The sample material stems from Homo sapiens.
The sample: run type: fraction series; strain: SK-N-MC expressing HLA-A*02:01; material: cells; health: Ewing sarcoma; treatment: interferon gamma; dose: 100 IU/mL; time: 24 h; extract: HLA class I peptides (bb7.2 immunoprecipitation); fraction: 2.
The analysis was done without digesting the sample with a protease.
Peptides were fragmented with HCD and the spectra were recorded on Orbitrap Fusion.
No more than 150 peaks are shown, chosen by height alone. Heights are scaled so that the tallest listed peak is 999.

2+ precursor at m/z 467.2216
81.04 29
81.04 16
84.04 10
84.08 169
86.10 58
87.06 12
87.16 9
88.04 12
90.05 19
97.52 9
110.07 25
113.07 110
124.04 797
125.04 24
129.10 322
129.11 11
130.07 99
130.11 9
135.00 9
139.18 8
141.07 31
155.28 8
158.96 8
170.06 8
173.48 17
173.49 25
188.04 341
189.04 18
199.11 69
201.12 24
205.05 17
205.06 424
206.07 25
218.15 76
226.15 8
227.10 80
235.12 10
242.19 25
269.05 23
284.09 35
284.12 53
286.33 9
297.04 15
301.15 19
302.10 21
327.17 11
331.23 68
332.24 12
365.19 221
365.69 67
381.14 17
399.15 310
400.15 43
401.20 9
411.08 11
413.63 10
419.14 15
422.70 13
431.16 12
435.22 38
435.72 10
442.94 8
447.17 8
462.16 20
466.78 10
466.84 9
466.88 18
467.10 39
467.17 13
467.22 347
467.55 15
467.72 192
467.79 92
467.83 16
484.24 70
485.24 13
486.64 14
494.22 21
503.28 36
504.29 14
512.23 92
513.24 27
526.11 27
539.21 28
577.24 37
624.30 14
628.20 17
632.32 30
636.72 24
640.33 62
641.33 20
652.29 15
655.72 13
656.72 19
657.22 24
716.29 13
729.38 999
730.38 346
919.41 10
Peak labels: y1 (90.05) | y2 (218.15) | y3 (331.23) | y5 (503.28) | y6 (632.32) | y7 (729.38) | y7++ (365.19) | b2 (205.06) | b4 (431.16) | b7 (716.29) | b8++ (422.70) | y2-NH3 (201.12) | b2-CH4SO (141.07) | b6-CH4SO (539.21) | b7-CH4SO (652.29) | prec-CH4SO++ (435.22) | prec++ (467.22) | internal EGD-H2O (284.09) | internal PEG (284.12) | internal EGD (302.10) | internal PEGD (399.15) | internal PEGDI (512.23) | internal PEGDIK (640.33) | immonium E-H2O (84.04) | immonium K-NH3 (84.08) | immonium L/I (86.10) | immonium D (88.04) | b2 M+1 (206.07) | y3 M+1 (332.24) | y7++ M+1 (365.69) | internal PEGD M+1 (400.15) | prec-CH4SO++ M+1 (435.72) | prec++ M+1 (467.72) | y5 M+1 (504.29) | internal PEGDI M+1 (513.24) | internal PEGDIK M+1 (641.33) | y7 M+1 (730.38)
Peptide candidates: {"GM(ox)PEGDIKA": "99%"}
Monoisotopic mass: 932.4273 Da
Matched intensity: 59%
Bonds covered: 6 of 8
Protein match: Steroid hormone receptor ERR2 (ESRRB, O95718)
Residues: 231-239
Observed mass: 932.429 Da